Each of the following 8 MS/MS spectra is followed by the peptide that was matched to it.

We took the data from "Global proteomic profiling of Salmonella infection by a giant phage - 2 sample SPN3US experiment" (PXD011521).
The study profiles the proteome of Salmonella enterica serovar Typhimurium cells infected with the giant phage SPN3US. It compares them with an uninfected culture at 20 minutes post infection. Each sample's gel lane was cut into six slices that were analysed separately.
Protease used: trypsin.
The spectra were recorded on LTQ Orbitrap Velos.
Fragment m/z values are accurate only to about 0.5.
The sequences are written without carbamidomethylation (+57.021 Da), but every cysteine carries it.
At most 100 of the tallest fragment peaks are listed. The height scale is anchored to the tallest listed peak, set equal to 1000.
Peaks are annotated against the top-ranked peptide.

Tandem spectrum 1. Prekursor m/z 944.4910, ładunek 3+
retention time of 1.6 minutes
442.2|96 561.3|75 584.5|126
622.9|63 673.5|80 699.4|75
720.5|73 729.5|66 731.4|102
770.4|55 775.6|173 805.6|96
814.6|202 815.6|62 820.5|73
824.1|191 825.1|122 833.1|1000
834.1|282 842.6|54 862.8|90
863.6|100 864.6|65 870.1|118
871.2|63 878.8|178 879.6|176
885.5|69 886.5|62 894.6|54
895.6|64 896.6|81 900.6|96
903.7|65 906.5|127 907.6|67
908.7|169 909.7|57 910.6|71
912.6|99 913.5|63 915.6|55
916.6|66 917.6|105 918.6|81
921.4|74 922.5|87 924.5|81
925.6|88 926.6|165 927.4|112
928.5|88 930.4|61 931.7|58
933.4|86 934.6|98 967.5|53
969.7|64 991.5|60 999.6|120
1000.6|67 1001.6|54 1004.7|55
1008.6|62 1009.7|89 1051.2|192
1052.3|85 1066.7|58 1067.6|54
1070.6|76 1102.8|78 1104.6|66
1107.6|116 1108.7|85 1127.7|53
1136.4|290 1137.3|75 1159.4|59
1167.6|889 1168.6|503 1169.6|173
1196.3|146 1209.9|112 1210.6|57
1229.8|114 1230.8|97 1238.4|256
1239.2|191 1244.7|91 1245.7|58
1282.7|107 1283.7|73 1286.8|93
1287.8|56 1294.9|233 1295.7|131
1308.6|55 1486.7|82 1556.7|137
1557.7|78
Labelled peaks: 833.1 [b15++], 1167.6 [y12], 1168.6 [y12 M+1], 1136.4 [y22++], 1238.4 [y24++], 1294.9 [y25++], 814.6 [y8], 1051.2 [y20++], 824.1 [b15-H2O++], 775.6 [b14++], 906.5 [y26+++], 584.5 [y12++], 999.6 [y10], 1107.6 [b10 or y21++], 1209.9 [y23++], 1282.7 [y13], 731.4 [b7], 912.6 [y18++], 1286.8 [b25++], 1244.7 [b11], 1009.7 [b19++], 1486.7 [y15], 1102.8 [b21++], 1070.6 [y11], 699.4 [y7], 561.3 [b5], 1283.7 [y13 M+1], 885.5 [y9], 1000.6 [y10 M+1], 969.7 [y19++], 622.9 [b11++], 815.6 [y8 M+1], 1008.6 [b9], 991.5 [b9-NH3], 1159.4 [b22++], 1245.7 [b11 M+1], 894.6 [b8]
Leading candidate: DKLGFGIYNVHTGFDPANADALAALLK
ID confidence: 99%
Other possibilities: none
Precursor mass error: -5.0 ppm | Bonds covered: 20 of 26 | Observed mass: 2830.451 Da

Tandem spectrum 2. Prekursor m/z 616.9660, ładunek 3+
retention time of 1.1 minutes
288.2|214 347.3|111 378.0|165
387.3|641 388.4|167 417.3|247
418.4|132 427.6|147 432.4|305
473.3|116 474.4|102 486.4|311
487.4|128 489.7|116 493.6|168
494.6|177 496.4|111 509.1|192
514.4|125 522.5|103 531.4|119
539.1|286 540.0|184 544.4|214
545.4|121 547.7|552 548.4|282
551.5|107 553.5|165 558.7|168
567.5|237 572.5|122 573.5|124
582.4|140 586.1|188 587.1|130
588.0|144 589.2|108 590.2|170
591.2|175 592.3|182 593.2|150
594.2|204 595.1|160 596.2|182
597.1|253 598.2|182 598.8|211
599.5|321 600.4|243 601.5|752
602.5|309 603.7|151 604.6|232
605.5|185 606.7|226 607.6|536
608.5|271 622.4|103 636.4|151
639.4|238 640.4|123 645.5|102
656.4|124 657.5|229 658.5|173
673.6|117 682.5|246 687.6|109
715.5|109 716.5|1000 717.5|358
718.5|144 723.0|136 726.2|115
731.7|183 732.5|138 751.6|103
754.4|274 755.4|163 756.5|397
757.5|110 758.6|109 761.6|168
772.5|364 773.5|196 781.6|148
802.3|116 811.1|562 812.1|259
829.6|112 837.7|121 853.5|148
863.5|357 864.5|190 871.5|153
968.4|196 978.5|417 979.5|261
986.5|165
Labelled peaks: 716.5 [y6], 601.5 [y5], 387.3 [y3], 978.5 [y8], 772.5 [b7], 717.5 [y6 M+1], 863.5 [y7], 486.4 [y4], 602.5 [y5 M+1], 432.4 [y7++], 754.4 [b7-H2O], 979.5 [y8 M+1], 597.1 [y10++], 682.5 [b12++], 639.4 [b6-H2O], 567.5 [b10++], 288.2 [y2], 544.4 [b5], 773.5 [b7 M+1], 864.5 [y7 M+1], 388.4 [y3 M+1], 986.5 [b9], 871.5 [b8], 781.6 [b14++], 487.4 [y4 M+1]
Leading candidate: EKDGNIDVDFDDVVIR
ID confidence: 99%
Other possibilities: none
Precursor mass error: -7.5 ppm | Bonds covered: 10 of 15 | Observed mass: 1847.876 Da

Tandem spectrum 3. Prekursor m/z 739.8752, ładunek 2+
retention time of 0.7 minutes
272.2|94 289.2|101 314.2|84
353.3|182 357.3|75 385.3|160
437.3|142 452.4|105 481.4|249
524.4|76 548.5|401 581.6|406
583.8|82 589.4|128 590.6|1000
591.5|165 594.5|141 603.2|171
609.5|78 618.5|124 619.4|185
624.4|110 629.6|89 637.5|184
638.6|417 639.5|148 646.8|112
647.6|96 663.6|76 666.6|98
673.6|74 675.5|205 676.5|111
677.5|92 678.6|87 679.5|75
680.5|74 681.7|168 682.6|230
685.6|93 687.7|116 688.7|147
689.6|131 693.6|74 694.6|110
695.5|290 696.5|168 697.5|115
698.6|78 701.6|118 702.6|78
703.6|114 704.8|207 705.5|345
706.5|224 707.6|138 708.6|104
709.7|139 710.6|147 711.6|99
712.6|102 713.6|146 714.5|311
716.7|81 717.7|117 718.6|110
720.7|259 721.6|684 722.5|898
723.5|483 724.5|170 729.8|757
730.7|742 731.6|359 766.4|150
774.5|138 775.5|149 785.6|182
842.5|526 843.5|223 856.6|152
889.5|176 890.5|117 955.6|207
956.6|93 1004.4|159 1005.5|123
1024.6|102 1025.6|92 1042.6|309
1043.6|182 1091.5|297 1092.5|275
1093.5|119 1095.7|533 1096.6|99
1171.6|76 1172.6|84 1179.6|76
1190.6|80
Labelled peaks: 590.6 [y10++], 842.5 [y7], 705.5 [y6], 1042.6 [y9], 955.6 [y8], 619.4 [b5-H2O], 637.5 [b5], 437.3 [b3], 774.5 [b6], 618.5 [y5], 289.2 [y2], 272.2 [a2 or y2-NH3], 956.6 [y8 M+1], 1172.6 [b10-H2O], 1190.6 [b10], 609.5 [a5], 524.4 [b4], 1179.6 [y10]
Leading candidate: WLHSLHSTVENR
ID confidence: 99%
Other possibilities: none
Precursor mass error: -4.6 ppm | Bonds covered: 7 of 11 | Observed mass: 1477.736 Da

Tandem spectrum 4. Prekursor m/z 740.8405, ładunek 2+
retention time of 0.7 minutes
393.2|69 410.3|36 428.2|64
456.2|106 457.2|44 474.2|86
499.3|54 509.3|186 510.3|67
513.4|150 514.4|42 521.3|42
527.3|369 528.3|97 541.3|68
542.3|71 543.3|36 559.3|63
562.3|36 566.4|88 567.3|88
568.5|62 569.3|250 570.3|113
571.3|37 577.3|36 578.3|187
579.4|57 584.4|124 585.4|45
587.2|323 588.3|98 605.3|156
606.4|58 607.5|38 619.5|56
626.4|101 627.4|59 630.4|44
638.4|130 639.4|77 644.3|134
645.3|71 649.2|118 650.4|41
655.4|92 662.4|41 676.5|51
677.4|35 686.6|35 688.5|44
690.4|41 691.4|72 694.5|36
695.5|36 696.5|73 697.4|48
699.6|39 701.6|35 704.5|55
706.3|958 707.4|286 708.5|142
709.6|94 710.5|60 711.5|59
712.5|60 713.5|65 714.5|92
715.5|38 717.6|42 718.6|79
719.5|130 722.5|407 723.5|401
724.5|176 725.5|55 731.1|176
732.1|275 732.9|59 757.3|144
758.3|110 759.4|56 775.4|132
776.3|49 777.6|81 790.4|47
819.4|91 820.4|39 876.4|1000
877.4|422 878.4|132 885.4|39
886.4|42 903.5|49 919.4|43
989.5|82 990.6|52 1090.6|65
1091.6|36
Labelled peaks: 876.4 [y9], 706.3 [y7], 877.4 [y9 M+1], 587.2 [b5-H2O], 707.4 [y7 M+1], 732.1 [p-H2O++], 578.3 [y5], 605.3 [b5], 757.3 [b7-H2O], 644.3 [b6-H2O], 775.4 [b7], 649.2 [y6], 819.4 [y8], 474.2 [b4-H2O], 989.5 [y10], 393.2 [y3], 1090.6 [y11], 606.4 [b5 M+1], 579.4 [y5 M+1], 990.6 [y10 M+1], 776.3 [b7 M+1], 903.5 [b9], 521.3 [y4], 886.4 [b9-NH3], 650.4 [y6 M+1], 662.4 [b6], 885.4 [b9-H2O], 820.4 [y8 M+1], 577.3 [a5], 1091.6 [y11 M+1]
Leading candidate: ENM[+15.9949]TIGIGAGQMSR
ID confidence: 99%
Other possibilities: none
Precursor mass error: -9.8 ppm | Bonds covered: 9 of 13 | Observed mass: 1479.666 Da

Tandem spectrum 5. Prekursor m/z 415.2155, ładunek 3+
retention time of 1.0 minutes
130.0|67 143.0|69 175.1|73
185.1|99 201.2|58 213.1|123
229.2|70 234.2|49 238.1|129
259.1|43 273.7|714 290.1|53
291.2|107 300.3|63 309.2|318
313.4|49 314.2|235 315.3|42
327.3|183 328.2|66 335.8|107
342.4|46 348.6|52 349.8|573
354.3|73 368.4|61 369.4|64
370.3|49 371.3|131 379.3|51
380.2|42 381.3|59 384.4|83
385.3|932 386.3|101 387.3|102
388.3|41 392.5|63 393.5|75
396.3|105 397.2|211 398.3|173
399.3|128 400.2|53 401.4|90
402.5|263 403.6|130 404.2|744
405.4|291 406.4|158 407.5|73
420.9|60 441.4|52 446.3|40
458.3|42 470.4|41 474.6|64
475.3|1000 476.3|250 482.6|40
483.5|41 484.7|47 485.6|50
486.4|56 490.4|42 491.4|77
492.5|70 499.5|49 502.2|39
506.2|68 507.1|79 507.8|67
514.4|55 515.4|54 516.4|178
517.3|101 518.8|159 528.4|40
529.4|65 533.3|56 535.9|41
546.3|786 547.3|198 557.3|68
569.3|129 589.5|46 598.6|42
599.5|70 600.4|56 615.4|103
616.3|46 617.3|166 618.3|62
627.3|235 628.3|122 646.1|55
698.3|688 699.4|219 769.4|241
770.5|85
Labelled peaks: 475.3 [y4], 385.3 [b7++], 546.3 [y5], 404.2 [y3], 273.7 [y5++], 698.3 [b6], 349.8 [b6++], 309.2 [y6++], 402.5 [y7++], 476.3 [y4 M+1], 769.4 [b7], 314.2 [b5++], 627.3 [b5], 699.4 [b6 M+1], 547.3 [y5 M+1], 516.4 [y9++], 617.3 [y6], 238.1 [y4++], 213.1 [b2], 628.3 [b5 M+1], 185.1 [a2], 770.5 [b7 M+1], 175.1 [y1], 618.3 [y6 M+1], 290.1 [y2], 441.4 [b4]
Leading candidate: VIDIWAAANDR
ID confidence: 99%
Other possibilities: none
Precursor mass error: -8.8 ppm | Bonds covered: 8 of 10 | Observed mass: 1242.625 Da

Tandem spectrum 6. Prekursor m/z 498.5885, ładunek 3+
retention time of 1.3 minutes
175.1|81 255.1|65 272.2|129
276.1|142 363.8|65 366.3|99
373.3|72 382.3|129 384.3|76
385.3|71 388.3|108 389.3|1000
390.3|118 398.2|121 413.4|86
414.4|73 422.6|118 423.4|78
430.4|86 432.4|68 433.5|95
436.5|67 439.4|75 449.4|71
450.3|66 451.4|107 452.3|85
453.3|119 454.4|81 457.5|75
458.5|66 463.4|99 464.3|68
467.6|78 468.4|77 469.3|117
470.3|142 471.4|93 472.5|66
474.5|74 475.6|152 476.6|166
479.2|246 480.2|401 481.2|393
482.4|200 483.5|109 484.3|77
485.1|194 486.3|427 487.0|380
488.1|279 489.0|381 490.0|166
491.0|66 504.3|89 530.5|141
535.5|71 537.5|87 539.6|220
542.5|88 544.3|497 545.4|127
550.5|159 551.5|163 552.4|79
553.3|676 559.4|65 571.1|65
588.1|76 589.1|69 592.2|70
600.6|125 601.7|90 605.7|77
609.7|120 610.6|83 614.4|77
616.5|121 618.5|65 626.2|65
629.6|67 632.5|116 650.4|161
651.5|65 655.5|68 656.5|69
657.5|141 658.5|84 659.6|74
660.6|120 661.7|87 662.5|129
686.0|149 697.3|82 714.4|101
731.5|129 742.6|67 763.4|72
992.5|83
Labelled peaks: 389.3 [y3], 553.3 [b10++], 544.3 [b10-H2O++], 650.4 [b6], 276.1 [y2], 382.3 [b7++], 731.5 [y6], 616.5 [y5], 398.2 [b4-H2O], 660.6 [b12++], 390.3 [y3 M+1], 632.5 [y11++], 366.3 [y6++], 992.5 [b9], 175.1 [y1], 763.4 [b7]
Leading candidate: ETGQSFLDNILTR
ID confidence: 99%
Other possibilities: none
Precursor mass error: -5.7 ppm | Bonds covered: 8 of 12 | Observed mass: 1492.744 Da

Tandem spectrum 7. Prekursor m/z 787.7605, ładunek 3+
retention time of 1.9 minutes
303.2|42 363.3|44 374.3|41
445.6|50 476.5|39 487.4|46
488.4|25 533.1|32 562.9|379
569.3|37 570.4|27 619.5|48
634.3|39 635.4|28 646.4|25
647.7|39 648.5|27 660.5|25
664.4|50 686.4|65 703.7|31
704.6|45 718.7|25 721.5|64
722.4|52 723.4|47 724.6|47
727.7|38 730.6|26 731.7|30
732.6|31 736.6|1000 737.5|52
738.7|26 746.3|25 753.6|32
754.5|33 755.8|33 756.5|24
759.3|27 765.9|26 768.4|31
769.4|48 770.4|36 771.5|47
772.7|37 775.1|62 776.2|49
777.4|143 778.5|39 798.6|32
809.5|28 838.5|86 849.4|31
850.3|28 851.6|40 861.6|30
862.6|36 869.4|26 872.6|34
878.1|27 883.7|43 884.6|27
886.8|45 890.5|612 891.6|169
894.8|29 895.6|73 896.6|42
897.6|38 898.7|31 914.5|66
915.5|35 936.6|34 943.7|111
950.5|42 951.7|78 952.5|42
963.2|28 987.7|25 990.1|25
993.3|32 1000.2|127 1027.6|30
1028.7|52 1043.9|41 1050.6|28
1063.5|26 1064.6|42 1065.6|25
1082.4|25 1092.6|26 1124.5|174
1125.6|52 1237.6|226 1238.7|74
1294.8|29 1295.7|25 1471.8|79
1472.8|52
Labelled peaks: 736.6 [y13++], 890.5 [b9], 891.6 [b9 M+1], 777.4 [b8], 1000.2 [b19++], 943.7 [b18++], 1471.8 [y13], 1472.8 [y13 M+1], 664.4 [b7], 363.3 [y3], 778.5 [b8 M+1], 936.6 [y8], 1050.6 [y9], 987.7 [b10], 660.5 [y6]
Leading candidate: HGDLLAGLLPPVQNFEALLSTR
ID confidence: 99%
Other possibilities: none
Precursor mass error: -10.8 ppm | Bonds covered: 9 of 21 | Observed mass: 2360.260 Da

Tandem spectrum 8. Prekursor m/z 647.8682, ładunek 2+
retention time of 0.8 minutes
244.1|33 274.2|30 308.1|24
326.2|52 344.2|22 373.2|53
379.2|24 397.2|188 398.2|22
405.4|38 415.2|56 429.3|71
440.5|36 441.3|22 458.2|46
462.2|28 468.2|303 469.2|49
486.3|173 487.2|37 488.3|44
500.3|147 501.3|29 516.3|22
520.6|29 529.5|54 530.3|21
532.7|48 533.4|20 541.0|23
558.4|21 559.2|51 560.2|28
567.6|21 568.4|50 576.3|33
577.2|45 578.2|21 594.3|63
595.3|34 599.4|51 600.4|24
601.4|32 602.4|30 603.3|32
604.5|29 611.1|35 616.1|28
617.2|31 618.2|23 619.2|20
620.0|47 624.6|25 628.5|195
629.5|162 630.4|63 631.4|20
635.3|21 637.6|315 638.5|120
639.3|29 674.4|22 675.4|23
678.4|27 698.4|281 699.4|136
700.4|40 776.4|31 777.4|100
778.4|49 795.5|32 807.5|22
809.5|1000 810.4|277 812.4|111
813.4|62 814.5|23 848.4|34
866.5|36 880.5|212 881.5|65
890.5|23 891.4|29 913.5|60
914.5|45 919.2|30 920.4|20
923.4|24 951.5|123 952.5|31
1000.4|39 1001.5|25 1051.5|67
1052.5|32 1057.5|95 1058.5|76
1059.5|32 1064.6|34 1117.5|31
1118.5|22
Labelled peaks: 809.5 [y8], 468.2 [b5-H2O], 810.4 [y8 M+1], 880.5 [y9], 397.2 [b4-H2O], 486.3 [b5], 500.3 [y5], 951.5 [y10], 777.4 [b8-H2O], 429.3 [y4], 1051.5 [b11], 881.5 [y9 M+1], 415.2 [b4], 326.2 [b3-H2O], 599.4 [y6], 469.2 [b5-H2O M+1], 778.4 [b8-H2O M+1], 458.2 [a5], 487.2 [b5 M+1], 866.5 [b9], 1064.6 [y11], 848.4 [b9-H2O], 244.1 [y2], 1052.5 [b11 M+1], 795.5 [b8], 952.5 [y10 M+1], 501.3 [y5 M+1], 678.4 [b7-H2O], 600.4 [y6 M+1], 923.4 [b10], 344.2 [b3], 398.2 [b4-H2O M+1]
Leading candidate: ETLAAPLVAGQPK
ID confidence: 99%
Other possibilities: none
Precursor mass error: -5.7 ppm | Bonds covered: 9 of 12 | Observed mass: 1293.722 Da